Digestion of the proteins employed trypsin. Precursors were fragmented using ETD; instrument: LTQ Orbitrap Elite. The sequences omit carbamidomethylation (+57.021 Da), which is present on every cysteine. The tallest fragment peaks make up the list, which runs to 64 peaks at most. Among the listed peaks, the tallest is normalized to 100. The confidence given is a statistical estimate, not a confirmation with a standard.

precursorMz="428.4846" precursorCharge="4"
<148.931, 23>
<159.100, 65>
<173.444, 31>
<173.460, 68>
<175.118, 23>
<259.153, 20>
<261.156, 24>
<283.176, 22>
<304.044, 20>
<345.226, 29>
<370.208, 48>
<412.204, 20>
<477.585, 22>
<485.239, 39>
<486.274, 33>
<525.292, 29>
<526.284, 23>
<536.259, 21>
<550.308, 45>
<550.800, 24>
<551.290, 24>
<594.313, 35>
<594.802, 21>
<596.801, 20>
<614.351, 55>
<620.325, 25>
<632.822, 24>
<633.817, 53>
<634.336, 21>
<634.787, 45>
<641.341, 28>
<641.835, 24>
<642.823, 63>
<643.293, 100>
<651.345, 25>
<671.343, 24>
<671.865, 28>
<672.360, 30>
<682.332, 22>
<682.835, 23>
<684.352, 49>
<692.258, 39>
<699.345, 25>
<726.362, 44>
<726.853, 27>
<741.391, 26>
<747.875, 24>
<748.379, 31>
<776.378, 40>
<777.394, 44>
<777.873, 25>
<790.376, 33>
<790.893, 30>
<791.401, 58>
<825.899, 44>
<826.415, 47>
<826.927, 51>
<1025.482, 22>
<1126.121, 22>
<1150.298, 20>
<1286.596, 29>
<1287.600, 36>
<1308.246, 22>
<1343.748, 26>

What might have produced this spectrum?
APPSDKQDRINQTIK
Est. probability: 0.99

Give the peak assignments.
283.176 (c3) | 345.226 (z3) | 370.208 (c4) | 485.239 (c5) | 486.274 (z8^2) | 550.308 (z9^2) | 614.351 (z10^2) | 620.325 (c11^2) | 671.865 (z11^2) | 672.360 (z11^2 isotope) | 684.352 (c12^2) | 741.391 (c7)

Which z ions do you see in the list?
z3, z8, z9, z10 and z11.

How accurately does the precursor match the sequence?
The m/z calculates to 428.4838, so the error is +1.9 ppm.